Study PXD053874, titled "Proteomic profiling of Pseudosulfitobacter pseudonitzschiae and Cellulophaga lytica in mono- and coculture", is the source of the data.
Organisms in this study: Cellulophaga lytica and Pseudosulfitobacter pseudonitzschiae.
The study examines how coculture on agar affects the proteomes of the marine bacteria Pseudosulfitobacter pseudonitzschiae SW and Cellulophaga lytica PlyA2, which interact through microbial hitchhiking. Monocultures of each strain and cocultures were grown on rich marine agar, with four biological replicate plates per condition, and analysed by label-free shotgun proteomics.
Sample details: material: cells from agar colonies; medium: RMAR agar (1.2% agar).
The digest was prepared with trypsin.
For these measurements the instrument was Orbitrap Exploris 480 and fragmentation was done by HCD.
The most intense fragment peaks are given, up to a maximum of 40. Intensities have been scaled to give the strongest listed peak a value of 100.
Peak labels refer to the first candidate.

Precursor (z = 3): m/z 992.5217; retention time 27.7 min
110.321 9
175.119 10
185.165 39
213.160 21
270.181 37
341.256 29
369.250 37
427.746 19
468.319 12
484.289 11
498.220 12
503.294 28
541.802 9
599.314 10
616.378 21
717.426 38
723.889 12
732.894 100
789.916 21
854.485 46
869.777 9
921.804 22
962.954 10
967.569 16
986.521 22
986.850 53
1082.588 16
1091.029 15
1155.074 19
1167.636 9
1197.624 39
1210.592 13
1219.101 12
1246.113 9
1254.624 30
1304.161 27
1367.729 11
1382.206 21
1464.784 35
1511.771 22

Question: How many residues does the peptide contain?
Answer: Peptide length = 28 residues.

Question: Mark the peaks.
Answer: 175.119 -> y1, 503.294 -> y5, 616.378 -> y6, 717.426 -> y7, 854.485 -> y8, 427.746 -> y8 2+, 967.569 -> y9, 484.289 -> y9 2+, 1082.588 -> y10, 541.802 -> y10 2+, 1197.624 -> y11, 599.314 -> y11 2+, 1367.729 -> y13, 1464.784 -> y14, 732.894 -> y14 2+, 789.916 -> y15 2+, 1091.029 -> y20 2+, 1155.074 -> y21 2+, 1219.101 -> y22 2+, 1254.624 -> y23 2+, 1304.161 -> y24 2+, 1382.206 -> y26 2+, 921.804 -> y26 3+, 213.160 -> b2, 270.181 -> b3, 369.250 -> b4, 468.319 -> b5, 1167.636 -> b11, 1511.771 -> b14, 723.889 -> y14-H2O 2+, 1210.592 -> y22-NH3 2+, 1246.113 -> y23-NH3 2+, 185.165 -> a2, 341.256 -> a4, 986.521 -> parent-H2O 3+, 986.850 -> parent-NH3 3+, 498.220 -> internal PGIDD

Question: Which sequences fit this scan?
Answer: {"VIGVVAQKDEQTENPGIDDIHTLGTVAR": "99%"}